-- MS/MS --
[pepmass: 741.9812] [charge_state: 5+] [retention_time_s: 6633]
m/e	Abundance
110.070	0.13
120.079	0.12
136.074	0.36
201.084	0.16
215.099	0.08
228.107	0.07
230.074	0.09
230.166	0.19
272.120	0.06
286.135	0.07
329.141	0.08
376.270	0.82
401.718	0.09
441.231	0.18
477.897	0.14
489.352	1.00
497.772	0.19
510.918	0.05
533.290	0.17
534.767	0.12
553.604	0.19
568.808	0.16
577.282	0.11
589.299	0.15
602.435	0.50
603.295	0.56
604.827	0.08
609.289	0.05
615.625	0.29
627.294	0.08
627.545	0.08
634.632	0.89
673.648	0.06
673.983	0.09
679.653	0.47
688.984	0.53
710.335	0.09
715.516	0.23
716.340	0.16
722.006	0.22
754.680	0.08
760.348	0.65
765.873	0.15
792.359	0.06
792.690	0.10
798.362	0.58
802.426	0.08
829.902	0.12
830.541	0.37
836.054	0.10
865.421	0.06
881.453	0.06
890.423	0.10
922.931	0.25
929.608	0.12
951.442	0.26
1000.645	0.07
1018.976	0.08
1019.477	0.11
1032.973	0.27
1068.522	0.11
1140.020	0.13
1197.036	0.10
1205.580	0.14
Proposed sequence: (+229.16)-FRPGDEHHPEVQADGYVDNLAEAVDLLLK(+229.16) (prob. 0.99)
PTMs: a TMT 6/10/11-plex tag on the N-terminus and a TMT 6/10/11-plex tag on K29; Formula: C160[13C]8H259N41[15N]2O51; Precursor mass error: -13.7 ppm; Intensity explained: 81%; Cleavages seen: 21 of 28; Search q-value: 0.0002; Protein: Phospholysine phosphohistidine inorganic pyrophosphate phosphatase (Lhpp, Q9D7I5); Location: 238-266; Organism: Mus musculus; Neutral mass: 3704.870 Da
Matched peaks: imm H 110.070 | imm F 120.079 | imm Y 136.074 | internal-AE 201.084 | internal-VD 215.099 | internal-DN 230.074 | intact tag 230.166 | internal-AEA 272.120 | internal-AVD 286.135 | internal-VDN 329.141 | y1 376.270 | b5^2 401.718 | b10^3 477.897 | y2 489.352 | b11^3 510.918 | b7^2 534.767 | b12^3 553.604 | b13^3 577.282 | y3 602.435 | b8^2 603.295 | b14^3 615.625 | b15^3 634.632 | b16^3 688.984 | y4 715.516 | b10^2 716.340 | b17^3 722.006 | b18^3 760.348 | b11^2 765.873 | b19^3 798.362 | b5 802.426 | b12^2 829.902 | y5 830.541 | b20^3 836.054 | b13^2 865.421 | b14^2 922.931 | y6 929.608 | b15^2 951.442 | y7 1000.645 | b16^2 1032.973 | b7 1068.522 | b18^2 1140.020 | b19^2 1197.036 | b8 1205.580

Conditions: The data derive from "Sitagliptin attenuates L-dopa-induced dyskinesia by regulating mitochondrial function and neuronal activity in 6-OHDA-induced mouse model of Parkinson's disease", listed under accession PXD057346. Sampled organism(s): Mus musculus. Protease used: trypsin. Acquisition: HCD on Orbitrap Exploris 240.